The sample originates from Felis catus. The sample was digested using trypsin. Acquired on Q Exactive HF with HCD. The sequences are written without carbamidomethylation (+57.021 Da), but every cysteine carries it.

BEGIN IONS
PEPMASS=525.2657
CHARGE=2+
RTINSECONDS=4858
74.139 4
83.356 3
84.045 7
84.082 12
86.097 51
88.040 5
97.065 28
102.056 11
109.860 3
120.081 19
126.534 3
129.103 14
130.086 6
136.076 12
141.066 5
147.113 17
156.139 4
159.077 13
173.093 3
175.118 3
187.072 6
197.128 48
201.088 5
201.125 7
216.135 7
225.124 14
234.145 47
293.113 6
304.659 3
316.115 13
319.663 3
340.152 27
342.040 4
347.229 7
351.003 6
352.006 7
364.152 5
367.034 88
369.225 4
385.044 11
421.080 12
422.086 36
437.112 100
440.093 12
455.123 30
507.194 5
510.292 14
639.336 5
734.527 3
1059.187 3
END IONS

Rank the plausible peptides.
[Gln->pyro-Glu]-QLDAEYISK
Conf.: 99%

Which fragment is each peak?
m/z 86.10: immonium L/I
m/z 197.13: a2
m/z 234.15: y2
m/z 340.15: b3
m/z 147.11: y1
m/z 225.12: b2
m/z 510.29: y4
m/z 129.10: y1-H2O
m/z 316.12: int(DAE)
m/z 136.08: immonium Y
m/z 84.08: immonium K-NH3
m/z 102.06: immonium E
m/z 216.14: y2-H2O
m/z 84.05: a1
m/z 347.23: y3
m/z 130.09: y1-NH3
m/z 639.34: y5
m/z 88.04: immonium D
m/z 364.15: int(AEY)

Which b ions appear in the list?
b2 and b3.

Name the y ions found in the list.
y1, y2, y3, y4 and y5.

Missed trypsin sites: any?
No, none.

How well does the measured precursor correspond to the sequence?
Taking 525.2611 as the calculated m/z, the error equals +8.7 ppm.